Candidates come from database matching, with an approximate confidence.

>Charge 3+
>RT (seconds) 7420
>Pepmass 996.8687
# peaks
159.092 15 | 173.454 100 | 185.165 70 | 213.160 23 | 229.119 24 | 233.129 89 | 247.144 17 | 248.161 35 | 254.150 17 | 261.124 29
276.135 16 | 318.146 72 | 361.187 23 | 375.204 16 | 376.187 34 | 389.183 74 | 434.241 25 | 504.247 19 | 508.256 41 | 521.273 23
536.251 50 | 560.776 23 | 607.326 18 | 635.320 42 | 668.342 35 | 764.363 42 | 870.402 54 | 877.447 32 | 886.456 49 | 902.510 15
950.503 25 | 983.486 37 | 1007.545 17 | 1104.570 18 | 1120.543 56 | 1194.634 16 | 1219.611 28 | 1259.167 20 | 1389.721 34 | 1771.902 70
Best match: VLPYGAFVEIKPGVEGLVHISDFSWTK
ID confidence: 98%
PTMs: none | Formula: C143H214N32O38 | Monoisotopic mass: 2987.5797 Da | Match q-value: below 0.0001 | Precursor neutral mass: 2987.584 Da
Peak labels: y2 (248.161); y3 (434.241); y4 (521.273); y5 (668.342); y7 (870.402); y8 (983.486); y9 (1120.543); y9^2 (560.776); y10 (1219.611); y12 (1389.721); y16 (1771.902); y16^2 (886.456); y17^2 (950.503); y21^2 (1194.634); b2 (213.160); y4-17 (504.247); y16-18^2 (877.447); a2 (185.165); internal-VE (229.119); internal-PY-28 (233.129); internal-FV (247.144); internal-PGV (254.150); internal-PY (261.124); internal-GAF (276.135); internal-PYG (318.146); internal-GAFV (375.204); internal-FVE (376.187); internal-PYGA (389.183); internal-PYGAF (536.251); internal-PYGAFV (635.320); imm(W) (159.092)

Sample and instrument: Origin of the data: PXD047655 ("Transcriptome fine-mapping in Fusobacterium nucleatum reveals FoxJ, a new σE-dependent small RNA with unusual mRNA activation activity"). Organism: Fusobacterium nucleatum subsp. nucleatum ATCC 23726. The sample: strain: ATCC 23726; material: cells; genome: NZ_CP028109.1. Digestion: trypsin. The instrument in this experiment was Orbitrap Fusion; ions were fragmented by HCD.